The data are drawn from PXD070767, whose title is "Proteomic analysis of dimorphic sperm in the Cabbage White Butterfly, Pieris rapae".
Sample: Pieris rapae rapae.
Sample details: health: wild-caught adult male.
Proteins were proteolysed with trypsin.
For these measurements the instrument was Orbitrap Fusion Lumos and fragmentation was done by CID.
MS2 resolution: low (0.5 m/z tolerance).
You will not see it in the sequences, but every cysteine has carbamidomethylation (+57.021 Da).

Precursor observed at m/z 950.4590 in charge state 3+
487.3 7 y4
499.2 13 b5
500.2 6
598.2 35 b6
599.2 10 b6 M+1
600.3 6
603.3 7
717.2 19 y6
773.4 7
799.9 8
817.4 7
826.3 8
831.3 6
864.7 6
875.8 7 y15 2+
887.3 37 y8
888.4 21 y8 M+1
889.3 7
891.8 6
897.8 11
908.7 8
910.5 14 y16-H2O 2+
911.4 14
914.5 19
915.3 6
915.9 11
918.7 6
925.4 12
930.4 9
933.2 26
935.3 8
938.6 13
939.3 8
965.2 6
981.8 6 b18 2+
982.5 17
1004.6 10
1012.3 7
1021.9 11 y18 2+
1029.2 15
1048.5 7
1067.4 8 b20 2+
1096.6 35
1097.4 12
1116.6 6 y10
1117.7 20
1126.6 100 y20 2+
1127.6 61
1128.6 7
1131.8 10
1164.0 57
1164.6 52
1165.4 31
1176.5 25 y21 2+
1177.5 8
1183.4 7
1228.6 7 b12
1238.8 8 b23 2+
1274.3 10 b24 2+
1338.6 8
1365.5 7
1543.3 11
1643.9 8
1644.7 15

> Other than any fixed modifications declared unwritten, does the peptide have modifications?
No, none to report.

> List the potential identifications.
VDKGVVPLFGSEDECTTQGLDDLAQR (very strong, 99%)